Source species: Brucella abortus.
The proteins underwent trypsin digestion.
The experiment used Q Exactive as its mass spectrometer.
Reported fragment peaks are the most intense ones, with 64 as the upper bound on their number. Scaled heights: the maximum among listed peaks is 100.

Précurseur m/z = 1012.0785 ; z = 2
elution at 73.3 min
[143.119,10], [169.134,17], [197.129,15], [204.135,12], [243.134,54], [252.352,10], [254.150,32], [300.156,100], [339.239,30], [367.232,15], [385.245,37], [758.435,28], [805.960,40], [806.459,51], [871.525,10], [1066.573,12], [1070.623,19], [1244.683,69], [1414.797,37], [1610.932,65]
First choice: LEGIPVGISSGAALAAAIEVGK
Posterior probability: 90%
Formula: C90H155N23O29 | Calculated mass: 2022.1361 Da | Precursor mass error: +3.1 ppm | Cleavages seen: 9 of 21 | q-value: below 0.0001 | Protein match: cysteine synthase (BAB1_1968, Q2YLV2) | Protein positions: 274-295 | Residues the ladder does not order: L1-E2, P5-V6, G7-I8, G11-A13, A15-V20, G21-K22
Assignments:
169.134 → int PV-CO
197.129 → int PV
204.135 → y2
243.134 → b2
254.150 → int PVG
300.156 → b3
367.232 → int GIPV
758.435 → y8
805.960 → y18++
806.459 → y18++ isotope
871.525 → y9
1070.623 → y12
1244.683 → y14
1414.797 → y16
1610.932 → y18